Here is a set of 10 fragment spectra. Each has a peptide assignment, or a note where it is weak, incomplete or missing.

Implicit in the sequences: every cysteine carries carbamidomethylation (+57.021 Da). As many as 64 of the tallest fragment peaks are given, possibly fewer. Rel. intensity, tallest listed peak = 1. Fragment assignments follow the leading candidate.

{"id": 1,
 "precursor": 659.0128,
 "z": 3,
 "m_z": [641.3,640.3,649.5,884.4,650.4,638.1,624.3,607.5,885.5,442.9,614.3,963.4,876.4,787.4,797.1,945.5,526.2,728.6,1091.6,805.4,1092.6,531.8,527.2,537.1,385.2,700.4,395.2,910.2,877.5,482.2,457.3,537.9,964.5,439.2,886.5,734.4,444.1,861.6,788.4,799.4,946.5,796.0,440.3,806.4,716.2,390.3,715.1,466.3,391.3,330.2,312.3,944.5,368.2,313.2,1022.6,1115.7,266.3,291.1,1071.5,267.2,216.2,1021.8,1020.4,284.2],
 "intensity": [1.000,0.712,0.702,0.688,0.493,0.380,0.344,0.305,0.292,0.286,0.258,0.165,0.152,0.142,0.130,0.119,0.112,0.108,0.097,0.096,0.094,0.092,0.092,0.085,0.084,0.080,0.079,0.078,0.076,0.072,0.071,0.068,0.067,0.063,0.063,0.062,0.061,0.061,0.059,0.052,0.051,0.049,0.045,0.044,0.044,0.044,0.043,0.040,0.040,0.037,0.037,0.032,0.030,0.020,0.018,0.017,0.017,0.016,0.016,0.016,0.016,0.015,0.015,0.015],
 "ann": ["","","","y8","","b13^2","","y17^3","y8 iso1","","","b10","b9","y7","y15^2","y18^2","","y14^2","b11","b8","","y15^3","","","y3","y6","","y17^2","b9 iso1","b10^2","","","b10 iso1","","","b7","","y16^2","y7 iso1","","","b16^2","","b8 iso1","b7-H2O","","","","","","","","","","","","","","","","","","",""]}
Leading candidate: [+27.9949]-GAPEHLTAASKPSVSEPLR
Estimated confidence: 80%
Alternative assignments: none close

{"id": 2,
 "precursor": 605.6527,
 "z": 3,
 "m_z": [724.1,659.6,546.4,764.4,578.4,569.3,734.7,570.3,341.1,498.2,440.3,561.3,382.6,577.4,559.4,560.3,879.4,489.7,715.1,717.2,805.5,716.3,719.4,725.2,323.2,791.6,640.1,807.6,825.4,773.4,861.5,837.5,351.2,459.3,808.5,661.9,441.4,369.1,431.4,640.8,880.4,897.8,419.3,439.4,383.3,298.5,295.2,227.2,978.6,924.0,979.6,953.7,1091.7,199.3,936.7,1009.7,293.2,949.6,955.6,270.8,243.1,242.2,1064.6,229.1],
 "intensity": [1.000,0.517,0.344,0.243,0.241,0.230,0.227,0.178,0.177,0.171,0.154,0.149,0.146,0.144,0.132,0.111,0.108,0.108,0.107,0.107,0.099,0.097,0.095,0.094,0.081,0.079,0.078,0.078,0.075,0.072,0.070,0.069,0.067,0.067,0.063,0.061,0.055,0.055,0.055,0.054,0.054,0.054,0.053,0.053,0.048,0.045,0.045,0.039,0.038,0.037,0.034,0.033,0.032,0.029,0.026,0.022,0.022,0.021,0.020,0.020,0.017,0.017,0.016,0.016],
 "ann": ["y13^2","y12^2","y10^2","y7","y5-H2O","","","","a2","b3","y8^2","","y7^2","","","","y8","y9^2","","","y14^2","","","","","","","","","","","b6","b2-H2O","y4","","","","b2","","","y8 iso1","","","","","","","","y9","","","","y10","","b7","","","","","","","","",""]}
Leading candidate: [+42.0106]-YYEIILVDPAHNAVR
Estimated confidence: 90%
Alternative assignments: none close
Monoisotopic mass: 1813.9363 Da
Precursor mass error: -0.0 ppm
Bond coverage: 8 of 14
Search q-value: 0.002

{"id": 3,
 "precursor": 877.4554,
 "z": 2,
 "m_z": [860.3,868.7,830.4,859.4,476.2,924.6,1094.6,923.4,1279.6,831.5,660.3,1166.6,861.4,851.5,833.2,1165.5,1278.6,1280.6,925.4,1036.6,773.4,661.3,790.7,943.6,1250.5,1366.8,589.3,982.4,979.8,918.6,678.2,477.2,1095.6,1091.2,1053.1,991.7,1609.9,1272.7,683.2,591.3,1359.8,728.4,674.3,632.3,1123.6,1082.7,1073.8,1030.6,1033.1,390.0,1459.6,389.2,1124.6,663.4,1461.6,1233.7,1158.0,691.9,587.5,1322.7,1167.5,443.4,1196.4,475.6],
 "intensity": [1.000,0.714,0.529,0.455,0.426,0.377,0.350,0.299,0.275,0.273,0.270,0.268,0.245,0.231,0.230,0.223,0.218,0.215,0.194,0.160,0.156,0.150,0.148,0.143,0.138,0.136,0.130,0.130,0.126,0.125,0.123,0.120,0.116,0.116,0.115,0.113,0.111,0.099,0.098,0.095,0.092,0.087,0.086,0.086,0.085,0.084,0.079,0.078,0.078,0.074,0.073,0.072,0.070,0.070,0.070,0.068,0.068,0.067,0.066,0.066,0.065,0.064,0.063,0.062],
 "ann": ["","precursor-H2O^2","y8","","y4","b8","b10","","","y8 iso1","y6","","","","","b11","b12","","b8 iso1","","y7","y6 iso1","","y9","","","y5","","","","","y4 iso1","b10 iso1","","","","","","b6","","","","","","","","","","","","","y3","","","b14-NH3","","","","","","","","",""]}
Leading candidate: [+27.9949]-FGYSAEQLGLALSLEK
Estimated confidence: 90%
Alternative assignments: none close
Monoisotopic mass: 1752.8934 Da
Precursor mass error: +1.6 ppm
Bond coverage: 8 of 15

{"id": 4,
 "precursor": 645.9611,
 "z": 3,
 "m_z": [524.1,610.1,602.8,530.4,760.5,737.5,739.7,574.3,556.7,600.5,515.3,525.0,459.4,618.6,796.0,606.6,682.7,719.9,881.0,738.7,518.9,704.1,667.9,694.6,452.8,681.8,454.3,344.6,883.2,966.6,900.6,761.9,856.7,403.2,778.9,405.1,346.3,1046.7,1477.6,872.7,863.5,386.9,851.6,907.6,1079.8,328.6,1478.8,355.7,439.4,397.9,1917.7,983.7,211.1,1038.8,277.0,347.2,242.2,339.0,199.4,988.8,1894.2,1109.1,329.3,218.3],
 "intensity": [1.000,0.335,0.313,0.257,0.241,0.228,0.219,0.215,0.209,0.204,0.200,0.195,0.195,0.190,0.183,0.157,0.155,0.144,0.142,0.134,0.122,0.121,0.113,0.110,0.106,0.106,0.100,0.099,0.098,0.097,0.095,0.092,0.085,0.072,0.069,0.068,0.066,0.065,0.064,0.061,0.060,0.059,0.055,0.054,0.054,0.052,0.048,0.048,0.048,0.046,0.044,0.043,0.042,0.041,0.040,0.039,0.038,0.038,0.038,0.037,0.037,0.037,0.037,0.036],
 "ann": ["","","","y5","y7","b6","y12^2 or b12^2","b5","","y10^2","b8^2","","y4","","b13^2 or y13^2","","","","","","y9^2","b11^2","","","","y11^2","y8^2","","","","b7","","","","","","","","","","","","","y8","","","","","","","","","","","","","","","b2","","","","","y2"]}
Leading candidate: [+26.0157]-TAFIDYYEM[+15.9949]DDALQAK
Estimated confidence: 75%
Alternative assignments: none close

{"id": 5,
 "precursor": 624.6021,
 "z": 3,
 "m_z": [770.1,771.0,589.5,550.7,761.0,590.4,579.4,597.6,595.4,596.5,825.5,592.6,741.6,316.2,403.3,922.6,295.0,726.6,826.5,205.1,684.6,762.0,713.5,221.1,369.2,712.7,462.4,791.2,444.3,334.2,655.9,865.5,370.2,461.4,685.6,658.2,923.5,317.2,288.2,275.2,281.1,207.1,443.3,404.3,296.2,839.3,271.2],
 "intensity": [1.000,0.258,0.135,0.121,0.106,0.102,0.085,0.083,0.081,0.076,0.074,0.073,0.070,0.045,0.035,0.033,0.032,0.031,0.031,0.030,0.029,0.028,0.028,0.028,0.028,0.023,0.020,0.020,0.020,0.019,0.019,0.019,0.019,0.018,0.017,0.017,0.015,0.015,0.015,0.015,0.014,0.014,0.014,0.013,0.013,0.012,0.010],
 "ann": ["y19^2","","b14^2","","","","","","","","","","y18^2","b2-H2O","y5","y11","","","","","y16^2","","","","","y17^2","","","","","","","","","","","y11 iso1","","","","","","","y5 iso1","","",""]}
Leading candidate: [+42.0106]-YQGGGGHGGHGGGGYQGGGGR
Estimated confidence: 75%
Alternative assignments: none close

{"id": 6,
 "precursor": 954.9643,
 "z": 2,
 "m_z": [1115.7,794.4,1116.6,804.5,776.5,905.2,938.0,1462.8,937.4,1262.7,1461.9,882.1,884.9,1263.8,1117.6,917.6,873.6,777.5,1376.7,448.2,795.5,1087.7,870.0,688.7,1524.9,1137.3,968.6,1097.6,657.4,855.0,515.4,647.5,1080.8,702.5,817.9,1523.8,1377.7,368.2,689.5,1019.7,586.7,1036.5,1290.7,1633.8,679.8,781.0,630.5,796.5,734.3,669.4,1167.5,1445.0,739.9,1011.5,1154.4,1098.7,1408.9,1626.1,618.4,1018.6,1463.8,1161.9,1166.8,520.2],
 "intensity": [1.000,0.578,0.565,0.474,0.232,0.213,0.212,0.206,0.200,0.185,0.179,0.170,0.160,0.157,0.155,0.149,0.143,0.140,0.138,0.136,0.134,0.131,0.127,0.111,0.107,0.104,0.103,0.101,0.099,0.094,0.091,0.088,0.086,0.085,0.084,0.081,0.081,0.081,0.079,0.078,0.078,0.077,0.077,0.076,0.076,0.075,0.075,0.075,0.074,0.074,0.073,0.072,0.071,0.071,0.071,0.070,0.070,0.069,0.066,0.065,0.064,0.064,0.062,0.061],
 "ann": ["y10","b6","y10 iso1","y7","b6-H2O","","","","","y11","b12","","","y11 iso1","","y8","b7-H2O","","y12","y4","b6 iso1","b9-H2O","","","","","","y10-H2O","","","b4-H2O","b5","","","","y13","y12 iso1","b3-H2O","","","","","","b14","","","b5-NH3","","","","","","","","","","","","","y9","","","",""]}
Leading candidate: [+42.0106]-EITFNFPTIDKLDGQE
Estimated confidence: 65%
Alternative assignments: none close

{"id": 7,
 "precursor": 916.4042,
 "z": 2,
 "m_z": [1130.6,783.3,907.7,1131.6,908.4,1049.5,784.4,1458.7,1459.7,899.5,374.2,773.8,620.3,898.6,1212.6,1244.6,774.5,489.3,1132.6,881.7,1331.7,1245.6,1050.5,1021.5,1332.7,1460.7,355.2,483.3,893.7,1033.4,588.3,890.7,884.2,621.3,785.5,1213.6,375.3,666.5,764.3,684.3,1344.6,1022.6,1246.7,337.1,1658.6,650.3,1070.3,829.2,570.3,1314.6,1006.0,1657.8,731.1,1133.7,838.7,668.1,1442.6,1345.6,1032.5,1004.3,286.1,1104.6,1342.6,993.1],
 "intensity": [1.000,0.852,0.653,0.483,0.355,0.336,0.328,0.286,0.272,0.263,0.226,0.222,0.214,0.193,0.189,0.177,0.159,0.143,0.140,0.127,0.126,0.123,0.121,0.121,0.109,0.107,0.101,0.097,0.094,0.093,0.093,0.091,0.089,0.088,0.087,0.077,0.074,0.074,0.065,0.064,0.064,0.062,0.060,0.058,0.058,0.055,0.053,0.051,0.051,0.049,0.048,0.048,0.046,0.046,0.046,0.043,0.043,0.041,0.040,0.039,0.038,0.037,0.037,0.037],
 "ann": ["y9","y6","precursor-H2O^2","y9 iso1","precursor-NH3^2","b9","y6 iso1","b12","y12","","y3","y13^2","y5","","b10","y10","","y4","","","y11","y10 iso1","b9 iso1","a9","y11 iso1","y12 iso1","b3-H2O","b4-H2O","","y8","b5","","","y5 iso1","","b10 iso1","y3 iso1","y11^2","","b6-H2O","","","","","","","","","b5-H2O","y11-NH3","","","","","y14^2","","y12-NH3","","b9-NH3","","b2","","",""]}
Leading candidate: [+27.9949]-QESQSNPLHYMDQAR
Estimated confidence: 90%
Alternative assignments: none close
Monoisotopic mass: 1830.7955 Da
Precursor mass error: -0.9 ppm
Bond coverage: 11 of 14
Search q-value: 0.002

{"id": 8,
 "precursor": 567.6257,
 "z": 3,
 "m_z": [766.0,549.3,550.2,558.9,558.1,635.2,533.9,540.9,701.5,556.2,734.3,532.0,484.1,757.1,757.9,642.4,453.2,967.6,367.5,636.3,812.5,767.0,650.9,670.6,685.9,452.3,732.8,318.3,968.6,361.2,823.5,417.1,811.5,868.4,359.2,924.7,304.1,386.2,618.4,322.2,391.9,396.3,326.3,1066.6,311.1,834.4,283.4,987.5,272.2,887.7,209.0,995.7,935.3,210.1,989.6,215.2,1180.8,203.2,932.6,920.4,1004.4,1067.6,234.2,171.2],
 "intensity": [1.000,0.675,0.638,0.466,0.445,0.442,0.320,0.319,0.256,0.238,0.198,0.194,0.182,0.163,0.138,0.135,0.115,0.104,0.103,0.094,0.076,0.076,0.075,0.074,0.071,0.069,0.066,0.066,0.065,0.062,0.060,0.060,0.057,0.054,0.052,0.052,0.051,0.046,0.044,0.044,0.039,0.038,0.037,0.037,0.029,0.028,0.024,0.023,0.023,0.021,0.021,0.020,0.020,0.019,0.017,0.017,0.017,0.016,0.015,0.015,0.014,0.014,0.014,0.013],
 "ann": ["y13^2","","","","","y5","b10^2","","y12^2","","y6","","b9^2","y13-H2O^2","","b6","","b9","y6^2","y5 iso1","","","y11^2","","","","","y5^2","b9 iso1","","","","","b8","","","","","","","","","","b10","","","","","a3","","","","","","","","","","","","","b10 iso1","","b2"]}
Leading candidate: GIETKLPEVVNCS[+27.9949]AR
Estimated confidence: 85%
Alternative assignments: none close
Monoisotopic mass: 1699.8563 Da
Precursor mass error: -0.6 ppm
Bond coverage: 7 of 14
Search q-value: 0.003

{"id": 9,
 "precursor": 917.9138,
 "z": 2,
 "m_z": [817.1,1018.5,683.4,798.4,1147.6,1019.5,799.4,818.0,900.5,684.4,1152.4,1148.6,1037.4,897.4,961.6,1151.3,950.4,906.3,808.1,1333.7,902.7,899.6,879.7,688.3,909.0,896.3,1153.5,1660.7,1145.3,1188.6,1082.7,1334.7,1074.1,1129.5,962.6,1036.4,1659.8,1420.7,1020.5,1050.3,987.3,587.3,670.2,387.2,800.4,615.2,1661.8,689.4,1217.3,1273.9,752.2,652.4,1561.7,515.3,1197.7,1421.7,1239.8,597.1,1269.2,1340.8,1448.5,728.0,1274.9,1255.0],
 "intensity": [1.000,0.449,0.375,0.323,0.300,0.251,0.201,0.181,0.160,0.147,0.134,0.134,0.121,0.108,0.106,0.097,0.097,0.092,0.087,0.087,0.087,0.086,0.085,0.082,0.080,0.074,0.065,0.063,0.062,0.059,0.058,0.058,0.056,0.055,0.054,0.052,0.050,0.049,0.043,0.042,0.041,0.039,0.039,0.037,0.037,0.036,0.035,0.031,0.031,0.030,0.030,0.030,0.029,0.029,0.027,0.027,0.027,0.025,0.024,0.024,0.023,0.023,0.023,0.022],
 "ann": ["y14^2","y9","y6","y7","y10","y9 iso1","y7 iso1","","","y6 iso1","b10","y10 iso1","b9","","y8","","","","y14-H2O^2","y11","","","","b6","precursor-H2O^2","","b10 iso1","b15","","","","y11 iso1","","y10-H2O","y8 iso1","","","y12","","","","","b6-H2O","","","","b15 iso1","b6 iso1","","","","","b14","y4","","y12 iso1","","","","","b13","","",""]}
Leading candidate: SN[+0.9840]PDSWEGYDPAQLVR
Estimated confidence: 95%
Alternative assignments: none close
Monoisotopic mass: 1833.8170 Da
Precursor mass error: -2.1 ppm
Bond coverage: 12 of 15
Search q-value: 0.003

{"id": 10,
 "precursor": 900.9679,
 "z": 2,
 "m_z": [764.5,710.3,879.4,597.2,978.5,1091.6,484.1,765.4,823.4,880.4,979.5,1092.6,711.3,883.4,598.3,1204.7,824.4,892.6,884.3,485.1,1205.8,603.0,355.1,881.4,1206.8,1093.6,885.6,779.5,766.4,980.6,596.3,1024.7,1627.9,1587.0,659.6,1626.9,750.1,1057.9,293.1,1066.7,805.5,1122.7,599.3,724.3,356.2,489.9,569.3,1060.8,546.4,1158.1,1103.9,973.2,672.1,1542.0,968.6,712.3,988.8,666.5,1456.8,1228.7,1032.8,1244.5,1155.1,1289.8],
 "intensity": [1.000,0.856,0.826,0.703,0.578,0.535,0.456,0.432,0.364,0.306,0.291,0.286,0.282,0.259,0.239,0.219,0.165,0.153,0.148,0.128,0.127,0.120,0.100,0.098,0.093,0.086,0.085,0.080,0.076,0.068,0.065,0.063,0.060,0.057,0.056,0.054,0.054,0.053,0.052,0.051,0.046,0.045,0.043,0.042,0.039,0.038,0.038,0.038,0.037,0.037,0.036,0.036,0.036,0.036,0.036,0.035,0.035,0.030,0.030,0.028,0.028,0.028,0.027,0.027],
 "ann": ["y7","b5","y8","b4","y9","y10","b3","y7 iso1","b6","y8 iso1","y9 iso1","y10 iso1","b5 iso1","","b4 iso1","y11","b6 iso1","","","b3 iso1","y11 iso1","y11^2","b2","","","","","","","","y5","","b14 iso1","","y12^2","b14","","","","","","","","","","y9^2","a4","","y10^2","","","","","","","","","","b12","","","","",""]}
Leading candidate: [+27.9949]-YYEIILVDPAHNAVR
Estimated confidence: 90%
Alternative assignments: none close
Monoisotopic mass: 1799.9206 Da
Precursor mass error: +0.3 ppm
Bond coverage: 10 of 14
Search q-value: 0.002

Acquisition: Material from Arabidopsis thaliana was analysed. Proteins were proteolysed with trypsin. Instrument: LTQ Orbitrap Velos. Fragment tolerance: 0.5 m/z.